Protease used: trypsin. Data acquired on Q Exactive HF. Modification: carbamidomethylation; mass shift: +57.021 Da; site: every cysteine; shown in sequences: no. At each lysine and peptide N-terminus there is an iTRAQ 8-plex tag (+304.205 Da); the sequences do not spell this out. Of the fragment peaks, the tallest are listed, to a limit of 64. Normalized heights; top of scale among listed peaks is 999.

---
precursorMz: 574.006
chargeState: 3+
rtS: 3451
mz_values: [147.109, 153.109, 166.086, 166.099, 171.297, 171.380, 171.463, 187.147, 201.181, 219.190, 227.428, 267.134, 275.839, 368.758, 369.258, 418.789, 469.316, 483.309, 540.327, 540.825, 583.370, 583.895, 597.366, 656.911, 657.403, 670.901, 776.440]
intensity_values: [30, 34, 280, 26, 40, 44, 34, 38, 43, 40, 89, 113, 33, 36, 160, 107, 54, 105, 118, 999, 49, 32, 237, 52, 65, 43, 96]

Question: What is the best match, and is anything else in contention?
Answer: KVEDLFLTF 0.99

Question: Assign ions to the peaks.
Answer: 166.086 -> y1, 267.134 -> y2, 369.258 -> b1^2, 418.789 -> b2^2, 483.309 -> b3^2, 540.825 -> b4^2, 597.366 -> b5^2, 670.901 -> b6^2

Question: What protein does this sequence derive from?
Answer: Spectrin alpha chain, non-erythrocytic 1 (Fragments) (SPTAN1, P85985), residues 36 to 44; the same sequence is also encoded elsewhere (other genes: 4).

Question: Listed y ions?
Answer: y1 and y2.